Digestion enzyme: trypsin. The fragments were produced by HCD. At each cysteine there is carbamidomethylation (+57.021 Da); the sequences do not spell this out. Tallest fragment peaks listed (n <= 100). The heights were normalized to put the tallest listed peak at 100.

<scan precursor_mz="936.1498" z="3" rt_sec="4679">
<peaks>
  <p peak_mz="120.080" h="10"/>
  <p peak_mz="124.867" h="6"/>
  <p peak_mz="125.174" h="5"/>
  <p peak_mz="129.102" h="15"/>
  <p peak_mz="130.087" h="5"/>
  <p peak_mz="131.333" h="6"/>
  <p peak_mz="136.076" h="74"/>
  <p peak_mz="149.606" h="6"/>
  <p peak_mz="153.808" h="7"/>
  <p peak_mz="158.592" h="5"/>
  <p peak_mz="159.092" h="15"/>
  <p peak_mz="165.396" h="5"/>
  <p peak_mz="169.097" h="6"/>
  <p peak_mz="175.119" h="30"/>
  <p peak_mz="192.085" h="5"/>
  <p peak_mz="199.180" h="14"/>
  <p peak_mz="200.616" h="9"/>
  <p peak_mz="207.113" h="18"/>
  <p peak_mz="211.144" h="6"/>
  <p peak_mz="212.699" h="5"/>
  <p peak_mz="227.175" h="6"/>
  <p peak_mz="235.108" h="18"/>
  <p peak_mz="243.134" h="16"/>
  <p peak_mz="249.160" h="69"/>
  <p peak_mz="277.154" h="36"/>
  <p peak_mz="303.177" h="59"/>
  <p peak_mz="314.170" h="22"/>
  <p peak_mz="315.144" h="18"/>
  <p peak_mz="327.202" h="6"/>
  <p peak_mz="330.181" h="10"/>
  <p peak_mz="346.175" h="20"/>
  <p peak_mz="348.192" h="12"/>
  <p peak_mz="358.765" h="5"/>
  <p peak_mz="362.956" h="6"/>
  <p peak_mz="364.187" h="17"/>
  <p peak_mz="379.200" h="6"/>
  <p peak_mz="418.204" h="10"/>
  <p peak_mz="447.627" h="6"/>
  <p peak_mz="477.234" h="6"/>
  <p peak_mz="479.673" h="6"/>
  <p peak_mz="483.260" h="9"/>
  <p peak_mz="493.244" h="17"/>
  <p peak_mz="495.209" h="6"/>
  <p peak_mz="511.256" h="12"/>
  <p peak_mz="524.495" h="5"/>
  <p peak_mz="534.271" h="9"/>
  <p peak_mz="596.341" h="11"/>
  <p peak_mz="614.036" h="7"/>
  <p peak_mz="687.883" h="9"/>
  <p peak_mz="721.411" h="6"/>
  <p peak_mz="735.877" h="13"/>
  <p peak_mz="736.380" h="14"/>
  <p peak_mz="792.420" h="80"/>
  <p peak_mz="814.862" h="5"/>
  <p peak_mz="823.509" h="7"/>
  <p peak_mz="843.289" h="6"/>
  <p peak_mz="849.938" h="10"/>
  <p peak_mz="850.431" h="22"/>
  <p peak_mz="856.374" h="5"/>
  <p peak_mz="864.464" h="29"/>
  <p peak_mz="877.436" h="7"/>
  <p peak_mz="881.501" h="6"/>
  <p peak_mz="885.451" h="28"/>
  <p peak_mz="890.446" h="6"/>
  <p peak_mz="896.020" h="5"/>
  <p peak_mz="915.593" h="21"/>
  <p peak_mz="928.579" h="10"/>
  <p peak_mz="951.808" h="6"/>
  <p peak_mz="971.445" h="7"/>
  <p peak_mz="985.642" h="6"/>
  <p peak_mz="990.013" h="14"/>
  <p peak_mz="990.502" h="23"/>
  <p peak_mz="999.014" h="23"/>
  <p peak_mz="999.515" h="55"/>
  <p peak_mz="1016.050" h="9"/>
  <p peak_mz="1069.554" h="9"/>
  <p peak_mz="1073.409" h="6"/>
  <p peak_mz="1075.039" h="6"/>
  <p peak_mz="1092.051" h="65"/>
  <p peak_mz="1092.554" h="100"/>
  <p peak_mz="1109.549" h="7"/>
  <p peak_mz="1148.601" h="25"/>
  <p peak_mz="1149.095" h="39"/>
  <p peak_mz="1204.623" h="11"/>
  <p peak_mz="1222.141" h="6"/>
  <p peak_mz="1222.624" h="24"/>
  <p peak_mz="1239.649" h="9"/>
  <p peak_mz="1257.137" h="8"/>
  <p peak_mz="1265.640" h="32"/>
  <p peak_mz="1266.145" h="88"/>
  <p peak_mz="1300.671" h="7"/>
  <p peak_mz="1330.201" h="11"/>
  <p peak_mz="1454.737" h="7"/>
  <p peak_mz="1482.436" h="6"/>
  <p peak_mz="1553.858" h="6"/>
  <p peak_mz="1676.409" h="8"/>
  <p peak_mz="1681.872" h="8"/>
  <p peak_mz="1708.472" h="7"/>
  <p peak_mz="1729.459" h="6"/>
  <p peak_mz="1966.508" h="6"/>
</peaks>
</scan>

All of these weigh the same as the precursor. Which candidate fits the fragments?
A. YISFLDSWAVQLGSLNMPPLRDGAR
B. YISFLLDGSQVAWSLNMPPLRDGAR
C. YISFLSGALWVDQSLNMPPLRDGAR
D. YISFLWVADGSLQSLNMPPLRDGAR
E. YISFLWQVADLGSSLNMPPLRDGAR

Option: E; peptide: YISFLWQVADLGSSLNMPPLRDGAR. The b and y ion matches total 12 for A, 13 for B, 13 for C, 14 for D and 17 for E.

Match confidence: very high
What each peak is: 175.119 is y1, 303.177 is y3, 418.204 is y4, 881.501 is y8, 1239.649 is y11, 735.877 is y14 2+, 792.420 is y15 2+, 849.938 is y16 2+, 885.451 is y17 2+, 999.014 is y19 2+, 1092.051 is y20 2+, 1148.601 is y21 2+, 1222.141 is y22 2+, 1265.640 is y23 2+, 277.154 is b2, 364.187 is b3, 511.256 is b4, 864.464 is y8-NH3, 1109.549 is y10-NH3, 1222.624 is y11-NH3, 990.013 is y19-H2O 2+, 990.502 is y19-NH3 2+, 1257.137 is y23-NH3 2+, 346.175 is b3-H2O, 493.244 is b4-H2O, 249.160 is a2, 483.260 is a4, 207.113 is SF-CO internal, 211.144 is PL internal, 235.108 is SF internal, 315.144 is WQ internal, 330.181 is ISF-H2O internal, 348.192 is ISF internal, 534.271 is SFLW internal, 120.080 is imm. F, 136.076 is imm. Y, 159.092 is imm. W, 736.380 is y14 2+ isotope, 1092.554 is y20 2+ isotope, 1149.095 is y21 2+ isotope, 1266.145 is y23 2+ isotope